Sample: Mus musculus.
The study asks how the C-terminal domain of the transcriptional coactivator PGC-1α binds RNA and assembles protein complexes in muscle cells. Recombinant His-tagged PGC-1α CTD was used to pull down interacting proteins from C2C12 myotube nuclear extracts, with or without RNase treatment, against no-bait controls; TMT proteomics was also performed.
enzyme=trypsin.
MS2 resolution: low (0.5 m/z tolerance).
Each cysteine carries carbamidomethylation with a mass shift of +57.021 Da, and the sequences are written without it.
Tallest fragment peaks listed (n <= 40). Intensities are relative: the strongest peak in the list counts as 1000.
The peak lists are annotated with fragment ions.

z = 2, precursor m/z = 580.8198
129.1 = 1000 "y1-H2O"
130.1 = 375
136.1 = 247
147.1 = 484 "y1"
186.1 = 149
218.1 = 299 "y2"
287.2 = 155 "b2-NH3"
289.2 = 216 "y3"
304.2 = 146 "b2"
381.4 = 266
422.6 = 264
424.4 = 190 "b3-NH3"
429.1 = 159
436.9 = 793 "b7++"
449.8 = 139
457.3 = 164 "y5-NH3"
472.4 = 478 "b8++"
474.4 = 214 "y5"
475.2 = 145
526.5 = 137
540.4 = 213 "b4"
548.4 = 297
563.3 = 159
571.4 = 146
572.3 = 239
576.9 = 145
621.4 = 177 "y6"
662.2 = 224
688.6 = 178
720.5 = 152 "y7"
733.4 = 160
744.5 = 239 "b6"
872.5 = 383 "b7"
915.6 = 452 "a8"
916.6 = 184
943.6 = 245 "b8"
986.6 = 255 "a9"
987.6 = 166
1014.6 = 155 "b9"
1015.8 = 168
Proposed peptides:
1. FRHVFGQAAK 0.99
Modified residues: none
Theoretical neutral mass: 1159.6251 Da
Intensity explained: 62%
Backbone bonds with an ion: 8 of 9
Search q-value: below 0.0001
From protein: Coronin-6 (Coro6, Q920M5)
Position in protein: 11-20
Protein's organism: Mus musculus
Observed mass: 1159.625 Da
Order taken from the database: F1-R2